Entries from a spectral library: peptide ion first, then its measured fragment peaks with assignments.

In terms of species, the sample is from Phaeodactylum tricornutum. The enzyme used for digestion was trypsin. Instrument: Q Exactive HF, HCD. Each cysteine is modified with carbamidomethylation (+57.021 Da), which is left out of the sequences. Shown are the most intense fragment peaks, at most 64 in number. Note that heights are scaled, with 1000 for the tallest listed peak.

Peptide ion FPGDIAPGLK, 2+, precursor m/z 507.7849
(102.056, 21)
(103.054, 20)
(115.087, 27)
(120.081, 774) <Imm-F>
(123.081, 27)
(127.086, 103) <internal PG-CO>
(129.102, 256) <y1-H2O>
(130.086, 172) <y1-NH3>
(136.075, 96)
(141.102, 49)
(143.118, 29)
(147.047, 74)
(147.113, 318) <y1>
(155.081, 228) <internal PG>
(173.129, 123)
(175.119, 60)
(183.113, 32)
(187.143, 20)
(201.123, 487) <internal DI-CO>
(201.143, 24)
(210.096, 20)
(210.118, 20)
(213.087, 30)
(217.134, 160) <a2>
(229.118, 60) <internal DI>
(230.150, 29)
(240.170, 27)
(242.184, 20) <y2-H2O>
(245.128, 78) <b2>
(260.197, 91) <y2>
(268.166, 114) <internal PGL>
(270.108, 289) <internal PGD>
(280.111, 32)
(286.140, 44) <internal GDI>
(288.203, 63)
(294.146, 67)
(294.181, 32)
(311.208, 21)
(317.218, 72) <y3>
(339.203, 34) <internal IAPG>
(341.143, 20)
(355.198, 90)
(357.179, 33) <internal GDIA>
(380.144, 67)
(383.191, 63) <internal PGDI>
(396.258, 57) <y4-H2O>
(414.270, 1000) <y4>
(414.333, 32)
(426.234, 85)
(434.248, 253) <y9^2>
(454.230, 130) <internal PGDIA>
(472.322, 21)
(485.307, 241) <y5>
(598.390, 100) <y6>
(658.386, 78)
(703.352, 51)
(713.418, 114) <y7>
(714.435, 39)
(722.368, 73)
(770.282, 24)
(770.440, 518) <y8>
(786.361, 26)
(812.460, 80)
(867.494, 105) <y9>
ID confidence: 99%